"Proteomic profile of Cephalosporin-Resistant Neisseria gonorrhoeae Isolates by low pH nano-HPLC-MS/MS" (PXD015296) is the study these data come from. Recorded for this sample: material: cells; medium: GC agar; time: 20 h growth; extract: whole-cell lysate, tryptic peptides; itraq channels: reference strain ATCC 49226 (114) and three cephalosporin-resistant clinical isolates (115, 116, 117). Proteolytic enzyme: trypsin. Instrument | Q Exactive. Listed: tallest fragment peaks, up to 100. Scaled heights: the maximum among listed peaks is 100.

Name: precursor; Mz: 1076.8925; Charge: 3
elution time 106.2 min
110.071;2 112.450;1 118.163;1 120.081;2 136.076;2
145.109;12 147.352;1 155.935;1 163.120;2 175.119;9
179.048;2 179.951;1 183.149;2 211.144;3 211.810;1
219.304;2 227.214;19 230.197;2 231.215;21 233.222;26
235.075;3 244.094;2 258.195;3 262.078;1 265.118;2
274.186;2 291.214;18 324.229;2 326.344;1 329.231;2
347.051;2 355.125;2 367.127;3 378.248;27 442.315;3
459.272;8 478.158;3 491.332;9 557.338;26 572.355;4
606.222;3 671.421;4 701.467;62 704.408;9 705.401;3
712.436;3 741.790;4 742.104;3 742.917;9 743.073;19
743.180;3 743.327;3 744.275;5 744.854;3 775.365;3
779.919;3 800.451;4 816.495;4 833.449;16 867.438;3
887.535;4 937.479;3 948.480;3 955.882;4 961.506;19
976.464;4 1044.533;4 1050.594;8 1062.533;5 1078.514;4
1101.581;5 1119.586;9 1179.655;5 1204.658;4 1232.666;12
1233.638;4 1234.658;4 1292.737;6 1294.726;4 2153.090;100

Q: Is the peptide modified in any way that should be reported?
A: Yes, the peptide carries an iTRAQ 4-plex tag on the N-terminus, oxidation on M12 and an iTRAQ 4-plex tag on K26.

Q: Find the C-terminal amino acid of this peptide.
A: It is lysine (K).

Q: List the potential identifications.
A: [+144.1021]-IALDFEQTGISM[+15.9949]DQQVLEYADPLLSK[+144.1021]
Est. probability: 99%

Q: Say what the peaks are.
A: F immonium 120.081, Y immonium 136.076, tag ion 145.109, internal PL-CO 183.149, internal PL 211.144, a1 230.197, internal SM[+15.9949] 235.075, internal DQ 244.094, b1 258.195, y1-NH3 274.186, y1 291.214, internal PLL 324.229, b2 329.231, y2 378.248, b3 442.315, internal SM[+15.9949]DQ 478.158, y3 491.332, b4 557.338, y5 701.467, b5 704.408, y6 816.495, b6 833.449, y7 887.535, b7 961.506, b8-H2O 1044.533, y8 1050.594, b9-H2O 1101.581, b9 1119.586, y9 1179.655, b10 1232.666, y10 1292.737

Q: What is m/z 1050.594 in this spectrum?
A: That's y8 at m/z 1050.594, in other words the last 8 residues (YADPLLSK), charge 1+.